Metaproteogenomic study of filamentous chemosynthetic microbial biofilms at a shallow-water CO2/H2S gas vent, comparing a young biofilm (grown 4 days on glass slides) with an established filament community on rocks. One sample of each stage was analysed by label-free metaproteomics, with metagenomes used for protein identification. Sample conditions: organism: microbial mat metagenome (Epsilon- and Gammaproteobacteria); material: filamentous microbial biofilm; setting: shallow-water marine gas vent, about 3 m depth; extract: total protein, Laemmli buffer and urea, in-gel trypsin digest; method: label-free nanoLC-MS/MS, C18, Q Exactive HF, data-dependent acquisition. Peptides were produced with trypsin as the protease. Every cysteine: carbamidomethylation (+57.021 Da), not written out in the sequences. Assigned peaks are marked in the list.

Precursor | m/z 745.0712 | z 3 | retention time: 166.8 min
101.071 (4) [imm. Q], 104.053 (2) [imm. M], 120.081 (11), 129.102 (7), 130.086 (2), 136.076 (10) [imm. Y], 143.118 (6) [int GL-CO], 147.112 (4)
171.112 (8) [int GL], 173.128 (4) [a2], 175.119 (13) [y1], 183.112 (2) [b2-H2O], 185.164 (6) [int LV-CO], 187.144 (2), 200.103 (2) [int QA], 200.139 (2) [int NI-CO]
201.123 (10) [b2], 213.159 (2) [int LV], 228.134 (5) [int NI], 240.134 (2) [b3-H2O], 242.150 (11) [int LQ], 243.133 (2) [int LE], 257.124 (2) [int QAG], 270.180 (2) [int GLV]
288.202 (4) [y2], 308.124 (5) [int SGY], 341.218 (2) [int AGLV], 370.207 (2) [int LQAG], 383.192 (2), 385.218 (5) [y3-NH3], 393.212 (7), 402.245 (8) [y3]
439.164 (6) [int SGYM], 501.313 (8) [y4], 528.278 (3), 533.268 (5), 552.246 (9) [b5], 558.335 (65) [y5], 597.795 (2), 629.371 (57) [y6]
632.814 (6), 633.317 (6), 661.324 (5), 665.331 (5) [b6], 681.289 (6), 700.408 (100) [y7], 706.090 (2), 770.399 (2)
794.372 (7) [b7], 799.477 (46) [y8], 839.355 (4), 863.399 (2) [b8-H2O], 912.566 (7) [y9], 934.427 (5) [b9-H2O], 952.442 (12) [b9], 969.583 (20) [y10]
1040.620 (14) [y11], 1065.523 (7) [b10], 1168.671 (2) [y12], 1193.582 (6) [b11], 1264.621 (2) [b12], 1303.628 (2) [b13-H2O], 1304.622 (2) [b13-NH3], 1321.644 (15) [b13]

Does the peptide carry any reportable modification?
No, nothing to report.

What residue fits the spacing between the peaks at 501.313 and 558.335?
A difference of 57.022 is observed; it matches glycine (G), residue mass 57.021.

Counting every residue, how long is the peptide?
22 residues.

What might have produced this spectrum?
ISGYMLESALQAGLVAAGVNIR (prob. 99%)